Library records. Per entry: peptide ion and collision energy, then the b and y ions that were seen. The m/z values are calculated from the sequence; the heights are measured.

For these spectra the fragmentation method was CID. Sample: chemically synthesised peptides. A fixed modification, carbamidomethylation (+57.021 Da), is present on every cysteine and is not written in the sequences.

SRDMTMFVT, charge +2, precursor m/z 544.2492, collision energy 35
219.134: 3 = y2+
244.140: 1 = b2+
296.131: 1 = b5++
359.167: 1 = b3+
366.202: 2 = y3+
435.186: 7 = b7++
484.720: 100 = b8++
490.208: 1 = b4+
497.243: 1 = y4+
500.733: 1 = y8++
591.255: 1 = b5+
598.291: 1 = y5+
722.296: 4 = b6+
729.331: 1 = y6+
844.358: 1 = y7+
869.364: 10 = b7+
968.433: 6 = b8+
1000.459: 1 = y8+

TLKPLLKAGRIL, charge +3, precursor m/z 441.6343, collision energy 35
132.102: 1 = y1+
172.121: 1 = b3++
201.147: 1 = y3++
215.139: 9 = b2+
245.186: 1 = y2+
265.176: 4 = y5++
277.189: 1 = b5++
329.224: 16 = y6++
333.731: 1 = b6++
343.234: 1 = b3+
385.766: 6 = y7++
397.779: 9 = b7++
401.287: 1 = y3+
433.297: 9 = b8++
442.308: 1 = y8++
458.309: 17 = y4+
490.834: 36 = y9++
529.346: 61 = y5+
539.858: 2 = b10++
553.371: 6 = b5+
554.882: 100 = y10++
596.400: 5 = b11++
611.424: 10 = y11++
657.441: 12 = y6+
666.455: 20 = b6+
770.525: 3 = y7+
794.550: 1 = b7+
865.587: 1 = b8+
883.609: 1 = y8+
980.661: 1 = y9+

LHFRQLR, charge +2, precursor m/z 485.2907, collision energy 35
175.119: 58 = y1+
251.150: 100 = b2+
288.203: 8 = y2+
341.693: 11 = b5++
360.219: 31 = y5++
398.219: 69 = b3+
398.235: 69 = b6++
416.262: 53 = y3+
428.749: 40 = y6++
554.320: 20 = b4+
572.363: 6 = y4+
682.378: 20 = b5+
719.431: 27 = y5+
795.462: 84 = b6+
856.490: 2 = y6+

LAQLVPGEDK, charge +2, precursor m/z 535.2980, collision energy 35
185.128: 5 = b2+
262.140: 3 = y2+
273.132: 1 = y5++
313.187: 19 = b3+
322.666: 1 = y6++
379.208: 1 = y7++
391.182: 1 = y3+
426.271: 20 = b4+
443.237: 51 = y8++
448.204: 2 = y4+
478.756: 5 = y9++
525.340: 62 = b5+
545.257: 100 = y5+
622.392: 2 = b6+
644.325: 39 = y6+
679.414: 1 = b7+
757.409: 34 = y7+
808.456: 4 = b8+
885.468: 10 = y8+
923.483: 2 = b9+
956.505: 2 = y9+

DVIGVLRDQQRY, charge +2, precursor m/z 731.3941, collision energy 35
215.103: 1 = b2+
328.187: 1 = b3+
338.182: 2 = y2+
377.235: 1 = b7++
385.208: 4 = b4+
433.217: 1 = y6++
466.241: 2 = y3+
484.277: 3 = b5+
489.759: 1 = y7++
498.777: 1 = b9++
539.294: 2 = y8++
562.807: 1 = b10++
567.804: 2 = y9++
594.299: 48 = y4+
597.361: 1 = b6+
624.346: 4 = y10++
640.857: 12 = b11++
673.881: 100 = y11++
709.326: 8 = y5+
753.462: 11 = b7+
865.427: 1 = y6+
868.489: 46 = b8+
978.512: 1 = y7+
996.547: 3 = b9+
1124.606: 3 = b10+
1134.601: 1 = y9+
1247.686: 1 = y10+

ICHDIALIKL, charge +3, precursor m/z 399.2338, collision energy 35
132.102: 5 = y1+
187.144: 1 = y3++
206.094: 1 = b3++
243.686: 25 = y4++
260.197: 18 = y2+
263.608: 25 = b4++
274.122: 1 = b2+
279.205: 14 = y5++
320.150: 42 = b5++
335.747: 7 = y6++
355.668: 21 = b6++
373.281: 59 = y3+
393.260: 3 = y7++
411.181: 5 = b3+
412.210: 5 = b7++
461.790: 7 = y8++
468.752: 3 = b8++
486.365: 98 = y4+
526.208: 67 = b4+
532.800: 14 = b9++
541.805: 89 = y9++
557.402: 100 = y5+
639.292: 22 = b5+
670.486: 7 = y6+
710.329: 27 = b6+
785.513: 1 = y7+
823.413: 10 = b7+
936.497: 8 = b8+

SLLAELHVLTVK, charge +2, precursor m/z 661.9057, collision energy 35
201.123: 7 = b2+
246.181: 3 = y2+
314.207: 15 = b3+
347.229: 15 = y3+
385.245: 6 = b4+
405.266: 3 = y7++
432.253: 1 = b8++
460.313: 23 = y4+
469.787: 5 = y8++
505.306: 31 = y9++
514.287: 10 = b5+
539.319: 2 = b10++
559.381: 20 = y5+
561.848: 100 = y10++
618.390: 7 = y11++
627.371: 9 = b6+
696.440: 52 = y6+
764.430: 14 = b7+
809.524: 37 = y7+
863.499: 23 = b8+
938.567: 42 = y8+
976.583: 25 = b9+
1009.604: 46 = y9+
1077.630: 7 = b10+
1122.688: 19 = y10+
1176.699: 5 = b11+

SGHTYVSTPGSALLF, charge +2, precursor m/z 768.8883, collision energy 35
279.170: 8 = y2+
282.120: 1 = b3+
383.167: 1 = b4+
392.254: 2 = y3+
417.193: 1 = b8++
463.292: 2 = y4+
494.230: 1 = b10++
537.746: 2 = b11++
546.231: 10 = b5+
550.324: 1 = y5+
573.265: 14 = b12++
607.345: 5 = y6+
629.807: 61 = b13++
645.299: 24 = b6+
686.349: 100 = b14++
704.398: 61 = y7+
725.372: 1 = y14++
732.331: 10 = b7+
805.445: 9 = y8+
833.379: 34 = b8+
892.477: 13 = y9+
930.432: 2 = b9+
987.453: 2 = b10+
991.546: 4 = y10+
1074.485: 5 = b11+
1145.522: 13 = b12+
1154.609: 1 = y11+
1255.657: 2 = y12+
1258.606: 31 = b13+
1371.690: 1 = b14+
1449.737: 1 = y14+

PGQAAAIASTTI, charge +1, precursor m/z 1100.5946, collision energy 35
334.197: 1 = y3+
354.177: 5 = b4+
421.229: 2 = y4+
425.214: 13 = b5+
492.266: 5 = y5+
496.251: 51 = b6+
605.350: 2 = y6+
609.336: 100 = b7+
676.388: 12 = y7+
680.373: 90 = b8+
747.425: 7 = y8+
767.405: 55 = b9+
818.462: 5 = y9+
868.452: 28 = b10+
946.520: 3 = y10+
969.500: 76 = b11+

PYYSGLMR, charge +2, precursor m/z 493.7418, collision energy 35
175.119: 2 = y1+
261.123: 29 = b2+
282.152: 1 = y5++
306.159: 2 = y2+
419.243: 2 = y3+
424.187: 11 = b3+
445.215: 1 = y7++
476.265: 21 = y4+
511.219: 4 = b4+
563.297: 30 = y5+
568.240: 1 = b5+
681.324: 2 = b6+
726.360: 100 = y6+
812.365: 2 = b7+
889.424: 16 = y7+

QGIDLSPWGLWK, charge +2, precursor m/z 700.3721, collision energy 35
299.171: 9 = b3+
333.192: 14 = y2+
393.719: 1 = y6++
414.198: 9 = b4+
437.235: 1 = y7++
446.276: 2 = y3+
493.777: 1 = y8++
503.298: 11 = y4+
527.282: 8 = b5+
551.290: 3 = y9++
607.832: 5 = y10++
614.314: 7 = b6+
689.377: 2 = y5+
711.367: 1 = b7+
786.430: 82 = y6+
873.462: 100 = y7+
897.446: 2 = b8+
954.468: 1 = b9+
986.546: 20 = y8+
1067.552: 6 = b10+
1101.573: 29 = y9+
1214.657: 4 = y10+
1253.631: 5 = b11+
1271.678: 2 = y11+